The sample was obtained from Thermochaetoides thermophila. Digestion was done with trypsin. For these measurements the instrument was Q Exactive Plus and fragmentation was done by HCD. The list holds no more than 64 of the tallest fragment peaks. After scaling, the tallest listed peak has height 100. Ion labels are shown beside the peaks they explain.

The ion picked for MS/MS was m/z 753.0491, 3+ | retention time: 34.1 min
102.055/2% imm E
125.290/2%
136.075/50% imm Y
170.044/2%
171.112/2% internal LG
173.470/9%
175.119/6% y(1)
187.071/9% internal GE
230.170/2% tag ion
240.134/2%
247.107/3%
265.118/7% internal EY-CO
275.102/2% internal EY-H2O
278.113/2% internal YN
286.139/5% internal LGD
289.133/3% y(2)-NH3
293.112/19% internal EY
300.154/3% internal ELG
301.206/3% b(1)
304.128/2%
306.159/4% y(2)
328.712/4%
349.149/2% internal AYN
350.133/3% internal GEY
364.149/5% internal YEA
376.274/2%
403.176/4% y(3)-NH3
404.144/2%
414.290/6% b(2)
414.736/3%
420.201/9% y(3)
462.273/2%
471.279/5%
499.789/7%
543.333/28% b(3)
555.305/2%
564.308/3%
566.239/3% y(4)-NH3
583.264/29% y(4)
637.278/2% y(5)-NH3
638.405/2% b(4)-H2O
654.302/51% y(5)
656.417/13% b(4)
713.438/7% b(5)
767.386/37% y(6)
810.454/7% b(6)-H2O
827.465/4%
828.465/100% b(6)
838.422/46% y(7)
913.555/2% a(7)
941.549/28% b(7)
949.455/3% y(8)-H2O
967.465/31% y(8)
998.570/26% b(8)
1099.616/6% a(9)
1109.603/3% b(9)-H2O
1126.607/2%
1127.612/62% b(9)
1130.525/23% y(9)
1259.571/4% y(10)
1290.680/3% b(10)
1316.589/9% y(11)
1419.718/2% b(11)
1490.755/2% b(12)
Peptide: (tmt)-ALELGDLGEYEALAYNMR - very strong
Mods: a TMT 6/10/11-plex tag on the N-terminus; Precursor error: -2.0 ppm; Matched intensity: 93%; Backbone bonds with an ion: 17 of 17; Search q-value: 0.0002; Protein match: Mitochondrial import receptor subunit-like protein (CTHT_0062880, G0SE88); Protein's organism: Chaetomium thermophilum; Measured neutral mass: 2256.125 Da